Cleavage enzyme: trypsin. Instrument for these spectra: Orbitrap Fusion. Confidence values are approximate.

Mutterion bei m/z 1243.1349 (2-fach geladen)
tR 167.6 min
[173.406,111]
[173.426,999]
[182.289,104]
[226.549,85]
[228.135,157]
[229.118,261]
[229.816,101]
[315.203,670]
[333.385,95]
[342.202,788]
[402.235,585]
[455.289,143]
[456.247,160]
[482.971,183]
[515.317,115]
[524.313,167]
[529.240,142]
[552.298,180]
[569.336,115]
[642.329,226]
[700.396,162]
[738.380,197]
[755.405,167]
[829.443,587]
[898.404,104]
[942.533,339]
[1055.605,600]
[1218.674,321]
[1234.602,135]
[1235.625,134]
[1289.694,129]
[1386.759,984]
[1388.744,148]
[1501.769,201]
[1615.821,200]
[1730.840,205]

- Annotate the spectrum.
  int IN at 228.135, b2 at 229.118, y3 at 315.203, b3 at 342.202, y4 at 402.235, b4 at 455.289, int DIIN at 456.247, y5 at 515.317, int INWD at 529.240, b5-17 at 552.298, b5 at 569.336, y7 at 700.396, b6-17 at 738.380, b6 at 755.405, y8 at 829.443, y9 at 942.533, y10 at 1055.605, y11 at 1218.674, precursor-17^2 at 1234.602, y12 at 1289.694, y13 at 1386.759, y15 at 1615.821, y16 at 1730.840

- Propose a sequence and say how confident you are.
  {"IDIINWDDNPAYLIENALSPAK": "99%"}